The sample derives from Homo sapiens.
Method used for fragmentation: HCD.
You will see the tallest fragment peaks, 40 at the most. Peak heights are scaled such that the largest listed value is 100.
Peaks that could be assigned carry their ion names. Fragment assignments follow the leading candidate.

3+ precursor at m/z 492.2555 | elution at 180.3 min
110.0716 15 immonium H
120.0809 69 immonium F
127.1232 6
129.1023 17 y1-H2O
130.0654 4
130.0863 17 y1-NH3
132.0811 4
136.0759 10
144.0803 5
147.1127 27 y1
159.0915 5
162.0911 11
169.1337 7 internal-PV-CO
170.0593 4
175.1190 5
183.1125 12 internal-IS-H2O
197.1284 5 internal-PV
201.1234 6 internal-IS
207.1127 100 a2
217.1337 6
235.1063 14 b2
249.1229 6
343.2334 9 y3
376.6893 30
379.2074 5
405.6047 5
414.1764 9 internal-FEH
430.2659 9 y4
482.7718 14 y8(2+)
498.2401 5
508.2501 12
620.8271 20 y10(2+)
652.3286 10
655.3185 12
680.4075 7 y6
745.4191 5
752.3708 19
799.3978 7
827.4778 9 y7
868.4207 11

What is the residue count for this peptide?
It has 12 residues.

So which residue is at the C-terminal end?
Lysine [K].

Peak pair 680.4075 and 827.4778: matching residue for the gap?
A difference of 147.0703 is observed; it matches phenylalanine (F), residue mass 147.0684.

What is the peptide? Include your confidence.
SFFEHFHISPVK
ID confidence: almost certain, 99%

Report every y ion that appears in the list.
y1, y3, y4, y6, y7, y8 and y10.

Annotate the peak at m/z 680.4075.
You are looking at y6 at m/z 680.4075, which corresponds to the last 6 residues (HISPVK), charge 1+.

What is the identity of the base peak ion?
The ion observed at m/z 207.1127 is a2. It represents the first 2 residues (SF), charge 1+, minus CO.